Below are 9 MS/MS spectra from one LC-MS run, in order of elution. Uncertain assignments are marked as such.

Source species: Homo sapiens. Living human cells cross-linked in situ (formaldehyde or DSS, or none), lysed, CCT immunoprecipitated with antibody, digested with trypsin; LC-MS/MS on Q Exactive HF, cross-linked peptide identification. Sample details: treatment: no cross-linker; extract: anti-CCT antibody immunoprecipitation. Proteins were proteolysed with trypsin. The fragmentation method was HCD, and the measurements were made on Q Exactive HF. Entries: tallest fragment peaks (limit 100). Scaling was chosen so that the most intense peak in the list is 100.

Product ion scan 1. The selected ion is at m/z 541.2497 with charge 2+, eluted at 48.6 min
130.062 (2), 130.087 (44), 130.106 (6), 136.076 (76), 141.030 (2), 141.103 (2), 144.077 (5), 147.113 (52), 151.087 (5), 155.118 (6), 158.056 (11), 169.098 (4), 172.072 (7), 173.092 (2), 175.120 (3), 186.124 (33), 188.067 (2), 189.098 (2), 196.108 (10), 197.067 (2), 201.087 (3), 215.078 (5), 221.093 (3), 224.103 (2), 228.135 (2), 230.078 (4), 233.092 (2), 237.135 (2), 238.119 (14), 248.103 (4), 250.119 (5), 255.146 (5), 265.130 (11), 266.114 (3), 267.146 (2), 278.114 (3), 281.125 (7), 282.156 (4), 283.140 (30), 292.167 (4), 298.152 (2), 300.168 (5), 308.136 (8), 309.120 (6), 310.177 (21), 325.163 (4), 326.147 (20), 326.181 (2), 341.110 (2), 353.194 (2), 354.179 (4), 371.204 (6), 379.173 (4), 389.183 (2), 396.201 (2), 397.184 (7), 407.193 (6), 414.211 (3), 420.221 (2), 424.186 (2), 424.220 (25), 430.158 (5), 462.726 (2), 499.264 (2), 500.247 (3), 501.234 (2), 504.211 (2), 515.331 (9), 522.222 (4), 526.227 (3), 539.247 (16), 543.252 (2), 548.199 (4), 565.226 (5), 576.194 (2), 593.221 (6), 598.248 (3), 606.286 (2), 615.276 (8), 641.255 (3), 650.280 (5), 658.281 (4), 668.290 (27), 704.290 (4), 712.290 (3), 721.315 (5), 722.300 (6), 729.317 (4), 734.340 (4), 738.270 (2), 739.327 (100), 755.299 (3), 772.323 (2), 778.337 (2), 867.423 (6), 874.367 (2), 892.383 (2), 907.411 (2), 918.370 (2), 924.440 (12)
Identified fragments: 147.113 y1+, 310.177 y2+, 424.220 y3+, 539.247 y4+, 668.290 y5+, 739.327 y6+, 867.423 y7+, 924.440 y8+, 462.726 y8++, 158.056 b1+, 215.078 b2+, 414.211 b4+, 543.252 b5+, 658.281 b6+, 772.323 b7+, 130.087 y1-NH3+, 292.167 y2-H2O+, 407.193 y3-NH3+, 522.222 y4-NH3+, 650.280 y5-H2O+, 721.315 y6-H2O+, 722.300 y6-NH3+, 907.411 y8-NH3+, 197.067 b2-H2O+, 325.163 b3-H2O+, 326.147 b3-NH3+, 396.201 b4-H2O+, 397.184 b4-NH3+, 526.227 b5-NH3+, 641.255 b6-NH3+, 755.299 b7-NH3+, 130.062 a1+, 173.092 AE-CO internal, 186.124 GK internal, 201.087 AE internal, 230.078 DN internal, 250.119 NY-CO internal, 278.114 NY internal, 430.158 AEDN internal, 136.076 imm Y
Best candidate: [+43.0058]-NGKAEDNYK
Estimated confidence: 85%
Lower-ranked matches: none found
Calculated mass: 1080.4836 Da
Precursor mass error: +1.2 ppm
Backbone bonds with an ion: 8 of 8
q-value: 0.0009

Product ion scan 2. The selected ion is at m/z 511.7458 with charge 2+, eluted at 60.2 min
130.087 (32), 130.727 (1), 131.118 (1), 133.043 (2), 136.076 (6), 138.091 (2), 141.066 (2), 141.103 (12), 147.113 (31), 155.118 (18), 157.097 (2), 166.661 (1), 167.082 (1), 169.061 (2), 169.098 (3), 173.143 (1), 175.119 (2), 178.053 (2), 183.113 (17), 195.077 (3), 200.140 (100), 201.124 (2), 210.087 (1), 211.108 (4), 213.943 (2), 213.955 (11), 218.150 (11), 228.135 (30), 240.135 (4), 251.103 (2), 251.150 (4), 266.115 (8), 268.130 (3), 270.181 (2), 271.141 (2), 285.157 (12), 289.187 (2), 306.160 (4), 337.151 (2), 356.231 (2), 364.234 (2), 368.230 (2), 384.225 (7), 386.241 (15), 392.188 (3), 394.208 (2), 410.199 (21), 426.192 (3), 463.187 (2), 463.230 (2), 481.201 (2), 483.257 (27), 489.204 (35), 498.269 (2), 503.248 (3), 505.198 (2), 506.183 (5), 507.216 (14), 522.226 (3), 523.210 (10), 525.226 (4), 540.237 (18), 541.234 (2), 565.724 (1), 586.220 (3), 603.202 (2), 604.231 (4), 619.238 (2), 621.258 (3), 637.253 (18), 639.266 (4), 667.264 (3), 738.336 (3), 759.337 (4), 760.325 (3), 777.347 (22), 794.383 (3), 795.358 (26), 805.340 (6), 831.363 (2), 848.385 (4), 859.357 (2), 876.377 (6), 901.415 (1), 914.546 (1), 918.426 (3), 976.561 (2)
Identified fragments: 147.113 y1+, 218.150 y2+, 289.187 y3+, 386.241 y4+, 639.266 y6+, 738.336 y7+, 795.358 y8+, 228.135 b2+, 285.157 b3+, 384.225 b4+, 523.210 b5+, 637.253 b6+, 805.340 b8+, 876.377 b9+, 130.087 y1-NH3+, 201.124 y2-NH3+, 368.230 y4-H2O+, 483.257 y5-NH3+, 621.258 y6-H2O+, 777.347 y8-H2O+, 211.108 b2-NH3+, 268.130 b3-NH3+, 505.198 b5-H2O+, 506.183 b5-NH3+, 619.238 b6-H2O+, 859.357 b9-NH3+, 200.140 a2+, 356.231 a4+, 848.385 a9+, 141.103 PA-CO internal, 157.097 GV internal, 169.098 PA internal, 240.135 PAA internal, 270.181 IGV internal
Best candidate: NIGVDNPAAK + an aluminium ion in place of three protons (+23.958 Da) (site open)
Estimated confidence: 90%
Lower-ranked matches: none found

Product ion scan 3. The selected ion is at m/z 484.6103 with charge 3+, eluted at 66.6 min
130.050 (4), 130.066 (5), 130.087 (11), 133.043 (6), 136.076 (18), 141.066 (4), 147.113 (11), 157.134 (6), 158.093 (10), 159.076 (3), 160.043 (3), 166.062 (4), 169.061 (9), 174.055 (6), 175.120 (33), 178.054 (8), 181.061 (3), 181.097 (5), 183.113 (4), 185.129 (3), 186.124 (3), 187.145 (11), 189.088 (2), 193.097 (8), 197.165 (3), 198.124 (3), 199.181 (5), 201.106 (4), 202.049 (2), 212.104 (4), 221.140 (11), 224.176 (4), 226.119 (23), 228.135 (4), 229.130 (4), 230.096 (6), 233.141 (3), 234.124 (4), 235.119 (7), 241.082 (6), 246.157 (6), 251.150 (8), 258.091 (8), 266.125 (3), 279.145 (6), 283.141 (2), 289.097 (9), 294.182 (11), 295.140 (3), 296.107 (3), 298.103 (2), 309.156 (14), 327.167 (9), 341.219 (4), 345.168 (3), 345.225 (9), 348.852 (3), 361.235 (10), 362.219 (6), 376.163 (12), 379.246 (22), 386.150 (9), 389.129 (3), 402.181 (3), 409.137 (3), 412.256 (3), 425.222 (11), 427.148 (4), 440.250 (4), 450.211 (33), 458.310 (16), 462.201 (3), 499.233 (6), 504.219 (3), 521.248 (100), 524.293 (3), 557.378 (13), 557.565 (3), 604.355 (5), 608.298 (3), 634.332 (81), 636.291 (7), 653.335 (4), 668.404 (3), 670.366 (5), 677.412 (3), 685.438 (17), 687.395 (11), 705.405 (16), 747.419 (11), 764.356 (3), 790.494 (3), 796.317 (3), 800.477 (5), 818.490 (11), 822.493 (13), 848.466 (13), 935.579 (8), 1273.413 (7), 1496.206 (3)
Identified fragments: 175.120 y1+, 450.211 y3+, 521.248 y4+, 634.332 y5+, 747.419 y6+, 848.466 y7+, 379.246 b3+, 604.355 b5+, 705.405 b6+, 818.490 b7+, 158.093 y1-NH3+, 376.163 y2-NH3+, 504.219 y4-NH3+, 309.156 y5-NH3++, 224.176 b2-H2O+, 361.235 b3-H2O+, 362.219 b3-NH3+, 687.395 b6-H2O+, 800.477 b7-H2O+, 677.412 a6+, 790.494 a7+, 157.134 IA-CO internal, 185.129 IA internal, 198.124 PQ-CO internal, 226.119 PQ internal, 235.119 HP internal, 251.150 IH internal, 327.167 PQT internal, 440.250 PQTI internal
Best candidate: KIHPQTIIAGW[+31.9898]R
Estimated confidence: 90%
Lower-ranked matches: none found
Calculated mass: 1450.8045 Da
Precursor mass error: +3.2 ppm
Backbone bonds with an ion: 7 of 11
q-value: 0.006

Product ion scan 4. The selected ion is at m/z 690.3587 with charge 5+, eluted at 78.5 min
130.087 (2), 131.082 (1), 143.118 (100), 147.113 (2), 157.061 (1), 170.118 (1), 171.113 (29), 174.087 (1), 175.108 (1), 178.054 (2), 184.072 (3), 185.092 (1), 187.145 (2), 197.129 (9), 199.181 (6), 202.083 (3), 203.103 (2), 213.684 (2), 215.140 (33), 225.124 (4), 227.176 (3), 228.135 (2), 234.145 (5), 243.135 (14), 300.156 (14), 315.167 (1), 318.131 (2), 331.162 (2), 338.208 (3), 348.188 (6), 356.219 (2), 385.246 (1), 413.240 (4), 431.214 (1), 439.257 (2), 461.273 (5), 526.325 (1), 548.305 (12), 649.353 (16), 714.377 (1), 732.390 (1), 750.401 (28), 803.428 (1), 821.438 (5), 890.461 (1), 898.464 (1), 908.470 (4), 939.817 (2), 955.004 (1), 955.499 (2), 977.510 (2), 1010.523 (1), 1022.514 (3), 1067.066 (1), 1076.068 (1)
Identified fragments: no assignments
Best candidate: no peptide assigned

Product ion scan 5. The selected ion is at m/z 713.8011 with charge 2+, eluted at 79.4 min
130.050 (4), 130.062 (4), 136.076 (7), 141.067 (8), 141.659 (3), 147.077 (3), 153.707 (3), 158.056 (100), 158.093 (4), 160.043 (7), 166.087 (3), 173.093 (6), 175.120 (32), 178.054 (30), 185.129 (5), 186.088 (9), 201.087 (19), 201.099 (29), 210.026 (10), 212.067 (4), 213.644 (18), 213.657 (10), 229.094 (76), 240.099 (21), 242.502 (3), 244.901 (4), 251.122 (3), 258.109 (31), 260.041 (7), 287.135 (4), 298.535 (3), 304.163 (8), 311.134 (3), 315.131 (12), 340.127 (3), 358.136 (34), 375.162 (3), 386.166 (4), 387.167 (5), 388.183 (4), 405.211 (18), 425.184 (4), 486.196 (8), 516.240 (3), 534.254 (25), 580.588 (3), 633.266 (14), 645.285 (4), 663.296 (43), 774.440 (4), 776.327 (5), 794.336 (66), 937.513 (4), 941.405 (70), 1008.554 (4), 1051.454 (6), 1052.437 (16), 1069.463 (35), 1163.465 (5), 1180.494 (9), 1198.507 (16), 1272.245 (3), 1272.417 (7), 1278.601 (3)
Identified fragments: 175.120 y1+, 304.163 y2+, 405.211 y3+, 534.254 y4+, 663.296 y5+, 794.336 y6+, 941.405 y7+, 1069.463 y8+, 1198.507 y9+, 158.056 b2+, 229.094 b3+, 358.136 b4+, 486.196 b5+, 633.266 b6+, 158.093 y1-NH3+, 287.135 y2-NH3+, 388.183 y3-NH3+, 516.240 y4-H2O+, 645.285 y5-H2O+, 776.327 y6-H2O+, 1051.454 y8-H2O+, 1052.437 y8-NH3+, 1180.494 y9-H2O+, 340.127 b4-H2O+, 130.062 a2+, 201.099 a3+, 173.093 AE-CO internal, 201.087 AE internal, 240.099 EQ-H2O internal, 258.109 EQ internal, 386.166 GAEQ internal
Best candidate: [+43.0058]-GGAEQFMEETER
Estimated confidence: 90%
Lower-ranked matches: none found
Calculated mass: 1425.5831 Da
Precursor mass error: +3.2 ppm
Backbone bonds with an ion: 10 of 11
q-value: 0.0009

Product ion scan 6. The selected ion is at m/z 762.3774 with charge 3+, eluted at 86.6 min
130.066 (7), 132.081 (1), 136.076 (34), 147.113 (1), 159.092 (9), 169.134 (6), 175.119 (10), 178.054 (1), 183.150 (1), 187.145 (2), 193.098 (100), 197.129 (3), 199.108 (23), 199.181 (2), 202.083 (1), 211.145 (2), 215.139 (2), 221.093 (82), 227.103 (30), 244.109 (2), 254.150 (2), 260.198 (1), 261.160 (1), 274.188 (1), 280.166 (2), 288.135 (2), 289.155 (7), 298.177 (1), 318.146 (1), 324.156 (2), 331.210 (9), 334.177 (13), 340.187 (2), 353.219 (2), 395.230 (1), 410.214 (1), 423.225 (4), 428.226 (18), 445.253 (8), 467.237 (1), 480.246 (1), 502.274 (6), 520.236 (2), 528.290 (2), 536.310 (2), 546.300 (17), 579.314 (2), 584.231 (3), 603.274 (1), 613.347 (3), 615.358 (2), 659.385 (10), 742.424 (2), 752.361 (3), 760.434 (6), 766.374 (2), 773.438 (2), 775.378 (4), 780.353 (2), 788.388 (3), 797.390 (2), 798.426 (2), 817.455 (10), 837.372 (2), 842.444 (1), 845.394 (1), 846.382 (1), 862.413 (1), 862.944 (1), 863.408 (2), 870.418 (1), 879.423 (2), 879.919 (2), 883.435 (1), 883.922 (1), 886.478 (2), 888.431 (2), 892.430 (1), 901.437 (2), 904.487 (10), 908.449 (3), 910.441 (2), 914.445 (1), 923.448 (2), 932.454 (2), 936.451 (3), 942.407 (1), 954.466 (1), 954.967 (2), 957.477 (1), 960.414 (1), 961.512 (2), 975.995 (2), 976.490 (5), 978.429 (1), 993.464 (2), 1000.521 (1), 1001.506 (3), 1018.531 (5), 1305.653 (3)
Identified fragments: 175.119 y1+, 274.188 y2+, 331.210 y3+, 445.253 y4+, 546.300 y5+, 659.385 y6+, 760.434 y7+, 817.455 y8+, 904.487 y9+, 1018.531 y10+, 1305.653 y12+, 221.093 b2+, 334.177 b3+, 584.231 b5+, 780.353 b7+, 428.226 y4-NH3+, 528.290 y5-H2O+, 742.424 y7-H2O+, 886.478 y9-H2O+, 1000.521 y10-H2O+, 1001.506 y10-NH3+, 842.444 y16-H2O++, 193.098 a2+, 752.361 a7+, 169.134 PV-CO internal, 183.150 LP-CO internal, 187.145 TL-CO internal, 197.129 PV internal, 202.083 NS internal, 211.145 LP internal, 215.139 TL internal, 280.166 PVT-H2O internal, 288.135 TW internal, 298.177 PVT internal, 136.076 imm Y, 159.092 imm W
Best candidate: GYLPEPVTVTWNSGTLTNGVR with an aluminium ion in place of three protons (+23.958 Da) (unlocalised)
Estimated confidence: 90%
Lower-ranked matches: none found

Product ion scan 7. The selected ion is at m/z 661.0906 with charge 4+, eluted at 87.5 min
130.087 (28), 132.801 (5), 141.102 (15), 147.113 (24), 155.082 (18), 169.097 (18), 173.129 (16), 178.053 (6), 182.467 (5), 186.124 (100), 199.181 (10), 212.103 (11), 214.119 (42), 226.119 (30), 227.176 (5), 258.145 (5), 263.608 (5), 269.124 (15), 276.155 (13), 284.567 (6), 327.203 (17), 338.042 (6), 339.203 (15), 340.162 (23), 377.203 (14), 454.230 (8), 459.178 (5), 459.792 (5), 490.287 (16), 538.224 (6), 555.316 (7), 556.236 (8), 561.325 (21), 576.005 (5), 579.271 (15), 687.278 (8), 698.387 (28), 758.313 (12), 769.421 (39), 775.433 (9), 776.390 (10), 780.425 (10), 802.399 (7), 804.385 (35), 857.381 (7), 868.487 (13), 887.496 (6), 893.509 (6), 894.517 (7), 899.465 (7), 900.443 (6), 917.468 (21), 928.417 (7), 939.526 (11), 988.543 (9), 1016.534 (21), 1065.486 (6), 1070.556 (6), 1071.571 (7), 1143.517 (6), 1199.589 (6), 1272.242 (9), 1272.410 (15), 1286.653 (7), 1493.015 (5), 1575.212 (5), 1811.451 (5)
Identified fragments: 147.113 y1+, 276.155 y2+, 377.203 y3+, 490.287 y4+, 561.325 y5+, 698.387 y6+, 769.421 y7+, 868.487 y8+, 939.526 y9+, 1070.556 y10+, 1286.653 y12+, 214.119 b2+, 327.203 b3+, 579.271 b5+, 804.385 b7+, 917.468 b8+, 1016.534 b9+, 130.087 y1-NH3+, 258.145 y2-H2O+, 899.465 b8-H2O+, 900.443 b8-NH3+, 186.124 a2+, 776.390 a7+, 988.543 a9+, 155.082 PG internal, 199.181 LL-CO internal, 212.103 PGG internal, 226.119 PQ internal, 227.176 LL internal, 269.124 PGGG internal, 339.203 PQL internal, 340.162 PGGGA internal
Best candidate: NVLLDPQLVPGGGASEMAVAHALTEK with an aluminium ion in place of three protons (+23.958 Da) (unlocalised)
Estimated confidence: 90%
Lower-ranked matches: none found

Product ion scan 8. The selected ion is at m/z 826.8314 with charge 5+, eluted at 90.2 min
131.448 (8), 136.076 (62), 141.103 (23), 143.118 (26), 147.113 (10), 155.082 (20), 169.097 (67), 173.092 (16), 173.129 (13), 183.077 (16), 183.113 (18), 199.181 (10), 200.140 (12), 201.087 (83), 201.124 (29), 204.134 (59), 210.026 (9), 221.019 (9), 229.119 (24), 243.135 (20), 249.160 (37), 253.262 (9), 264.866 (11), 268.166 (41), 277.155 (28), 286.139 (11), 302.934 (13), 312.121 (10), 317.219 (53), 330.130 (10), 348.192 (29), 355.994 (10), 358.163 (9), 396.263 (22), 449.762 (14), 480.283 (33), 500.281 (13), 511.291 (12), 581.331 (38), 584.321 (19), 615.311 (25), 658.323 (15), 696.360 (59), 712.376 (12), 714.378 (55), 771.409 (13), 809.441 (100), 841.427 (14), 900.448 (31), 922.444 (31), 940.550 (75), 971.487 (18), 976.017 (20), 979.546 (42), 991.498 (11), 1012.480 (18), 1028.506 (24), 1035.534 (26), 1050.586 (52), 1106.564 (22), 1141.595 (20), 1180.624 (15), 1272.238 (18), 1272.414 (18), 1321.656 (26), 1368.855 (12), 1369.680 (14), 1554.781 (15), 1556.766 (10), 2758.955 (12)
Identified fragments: 147.113 y1+, 204.134 y2+, 317.219 y3+, 480.283 y4+, 581.331 y5+, 696.360 y6+, 809.441 y7+, 979.546 y9+, 1050.586 y10+, 1554.781 y14+, 277.155 b2+, 348.192 b3+, 584.321 b5+, 712.376 b6+, 841.427 b7+, 1012.480 b9+, 249.160 a2+, 268.166 VPA internal, 286.139 GLD internal, 312.121 EAE-H2O internal, 330.130 EAE internal, 358.163 DIE internal, 396.263 PAVK internal, 511.291 PAVKD internal, 658.323 PAVKDM[+15.9949] internal, 136.076 imm Y
Best candidate: LYAVHQEGNKNVGLDIEAEVPAVKDM[+15.9949]LEAGILDTYLGK selected as M+1
Estimated confidence: 85%
Lower-ranked matches: none found
Calculated mass: 4128.1089 Da
Backbone bonds with an ion: 16 of 37
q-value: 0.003

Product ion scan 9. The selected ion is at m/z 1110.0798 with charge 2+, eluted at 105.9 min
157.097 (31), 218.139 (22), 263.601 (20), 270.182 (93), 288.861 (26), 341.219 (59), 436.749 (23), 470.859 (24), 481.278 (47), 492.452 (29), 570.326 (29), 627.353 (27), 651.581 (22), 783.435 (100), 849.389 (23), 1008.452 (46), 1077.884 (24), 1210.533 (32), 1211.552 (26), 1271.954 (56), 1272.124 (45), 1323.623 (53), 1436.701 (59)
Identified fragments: 1008.452 y9+, 1210.533 y11+, 1323.623 y12+, 1436.701 y13+, 157.097 b1+, 270.182 b2+, 341.219 b3+, 570.326 b6+, 783.435 b8+, 481.278 b5-H2O+
Best candidate: [+43.0058]-ILATGANVILTTGGIDDMC[+57.0215]LK
Estimated confidence: 40%
Lower-ranked matches: none found